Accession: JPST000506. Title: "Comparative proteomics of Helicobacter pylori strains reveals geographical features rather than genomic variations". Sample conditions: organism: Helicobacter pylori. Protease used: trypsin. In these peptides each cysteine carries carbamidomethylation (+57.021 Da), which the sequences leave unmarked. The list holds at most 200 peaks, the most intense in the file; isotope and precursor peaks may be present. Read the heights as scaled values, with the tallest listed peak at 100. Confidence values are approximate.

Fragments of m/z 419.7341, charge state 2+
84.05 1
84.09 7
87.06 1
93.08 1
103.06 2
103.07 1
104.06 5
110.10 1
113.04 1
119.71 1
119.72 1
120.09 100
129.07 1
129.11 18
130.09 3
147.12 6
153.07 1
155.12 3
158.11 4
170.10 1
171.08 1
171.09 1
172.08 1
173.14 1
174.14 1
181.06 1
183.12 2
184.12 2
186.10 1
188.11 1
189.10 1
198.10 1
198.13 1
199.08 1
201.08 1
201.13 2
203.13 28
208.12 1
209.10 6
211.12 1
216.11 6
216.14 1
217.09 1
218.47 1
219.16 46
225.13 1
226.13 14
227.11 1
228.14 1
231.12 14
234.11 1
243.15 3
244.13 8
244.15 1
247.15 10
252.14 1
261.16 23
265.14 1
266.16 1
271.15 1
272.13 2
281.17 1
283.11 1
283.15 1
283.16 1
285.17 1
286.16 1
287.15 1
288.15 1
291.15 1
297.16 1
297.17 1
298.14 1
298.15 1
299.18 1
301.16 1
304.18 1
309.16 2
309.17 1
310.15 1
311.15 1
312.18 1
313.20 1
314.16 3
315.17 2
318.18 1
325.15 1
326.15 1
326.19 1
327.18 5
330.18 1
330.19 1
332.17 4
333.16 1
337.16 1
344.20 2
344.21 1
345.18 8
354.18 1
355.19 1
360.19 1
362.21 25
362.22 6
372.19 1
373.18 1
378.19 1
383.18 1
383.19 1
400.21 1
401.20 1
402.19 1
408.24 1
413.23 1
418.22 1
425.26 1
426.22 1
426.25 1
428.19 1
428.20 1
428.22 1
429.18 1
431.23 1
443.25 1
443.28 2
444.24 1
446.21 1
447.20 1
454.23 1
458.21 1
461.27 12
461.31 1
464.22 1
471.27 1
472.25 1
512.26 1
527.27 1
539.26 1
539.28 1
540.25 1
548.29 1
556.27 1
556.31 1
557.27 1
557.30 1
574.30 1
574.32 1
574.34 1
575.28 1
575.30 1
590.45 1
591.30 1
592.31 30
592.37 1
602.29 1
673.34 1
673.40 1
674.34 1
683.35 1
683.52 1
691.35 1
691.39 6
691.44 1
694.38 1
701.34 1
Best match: FVMVTNK (98%)
Bond coverage: 4 of 6
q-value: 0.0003
Protein: Oxygen-insensitive NADPH nitroreductase (rdxA, Q9ZKP7)
Protein positions: 54-60
Residues whose order the peaks leave open: T5-K7
Fragment ions: 362.21: y3+ +TNK, 461.27: y4+ +V, 592.31: y5+ +M, 691.39: y6+ +V, 378.19: b3+ +FVM, 344.20: y3-H2O+, 345.18: y3-NH3+, 443.25: y4-H2O+, 444.24: y4-NH3+, 574.30: y5-H2O+, 575.28: y5-NH3+, 288.15: y5-NH3++, 674.34: b6-H2O+